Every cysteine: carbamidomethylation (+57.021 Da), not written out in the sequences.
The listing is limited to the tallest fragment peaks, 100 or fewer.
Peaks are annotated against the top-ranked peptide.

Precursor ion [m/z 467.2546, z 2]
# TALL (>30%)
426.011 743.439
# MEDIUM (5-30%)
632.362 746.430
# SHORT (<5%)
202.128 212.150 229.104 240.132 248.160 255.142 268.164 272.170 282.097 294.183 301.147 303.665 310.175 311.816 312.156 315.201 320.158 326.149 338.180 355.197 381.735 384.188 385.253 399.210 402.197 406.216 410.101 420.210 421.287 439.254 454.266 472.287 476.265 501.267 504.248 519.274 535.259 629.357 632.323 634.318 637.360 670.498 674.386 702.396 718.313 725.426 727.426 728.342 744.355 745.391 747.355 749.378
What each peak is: y4 at 420.21 | y5 +V at 519.27 | y6 +L at 632.36 | y4-H2O at 402.20 | y5-H2O at 501.27
Suggested sequence: FGPLVESGK, probability 90%
Molecular formula: C43H68N10O13 | Calculated mass: 932.4967 Da | Precursor error: -2.2 ppm | Intensity explained: 7% | Bonds covered: 3 of 8 | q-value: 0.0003 | Order not shown by the fragments: F1-P3, E6-K9

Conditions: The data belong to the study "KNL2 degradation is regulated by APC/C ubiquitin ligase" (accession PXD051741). The sample derives from Arabidopsis thaliana. GS-tagged KNL2 was affinity-purified on IgG magnetic beads from PSB-D cell extracts, separated by SDS-PAGE, and the gel lanes were sliced and digested in-gel with trypsin. Peptides were run on a C18 nanoLC coupled to a maXis plus UHR-QTOF with DDA and CID. Digestion was done with trypsin. The peptides were measured on maXis.